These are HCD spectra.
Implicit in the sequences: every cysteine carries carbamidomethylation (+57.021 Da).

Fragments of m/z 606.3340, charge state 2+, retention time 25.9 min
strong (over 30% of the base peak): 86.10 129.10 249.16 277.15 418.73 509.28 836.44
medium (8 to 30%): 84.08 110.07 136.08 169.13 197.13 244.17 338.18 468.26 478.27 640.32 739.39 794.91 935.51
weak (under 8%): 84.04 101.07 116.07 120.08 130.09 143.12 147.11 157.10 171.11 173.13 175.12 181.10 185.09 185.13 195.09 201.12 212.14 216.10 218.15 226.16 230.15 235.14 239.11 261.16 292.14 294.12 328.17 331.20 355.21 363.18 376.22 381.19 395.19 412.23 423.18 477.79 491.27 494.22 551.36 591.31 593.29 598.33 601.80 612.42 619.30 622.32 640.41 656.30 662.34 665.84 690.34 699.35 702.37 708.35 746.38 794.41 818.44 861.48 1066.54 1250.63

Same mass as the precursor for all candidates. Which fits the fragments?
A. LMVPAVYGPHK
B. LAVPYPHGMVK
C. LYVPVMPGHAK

The peptide is LYVPVMPGHAK (C). How many b and y ions match? 1 for A, 2 for B and 13 for C.

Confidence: confident, 99%
Assigned peaks: 147.11 = y1, 218.15 = y2, 355.21 = y3, 412.23 = y4, 509.28 = y5, 640.32 = y6, 739.39 = y7, 836.44 = y8, 418.73 = y8²⁺, 935.51 = y9, 468.26 = y9²⁺, 277.15 = b2, 376.22 = b3, 129.10 = y1-H2O, 130.09 = y1-NH3, 201.12 = y2-NH3, 338.18 = y3-NH3, 249.16 = a2, 169.13 = internal-VP-CO, 195.09 = internal-GH, 197.13 = internal-VP, 292.14 = internal-PGH, 328.17 = internal-PVM, 363.18 = internal-PGHA, 423.18 = internal-MPGH, 619.30 = internal-PVMPGH, 84.08 = K-NH3 immonium, 86.10 = L/I immonium, 110.07 = H immonium, 136.08 = Y immonium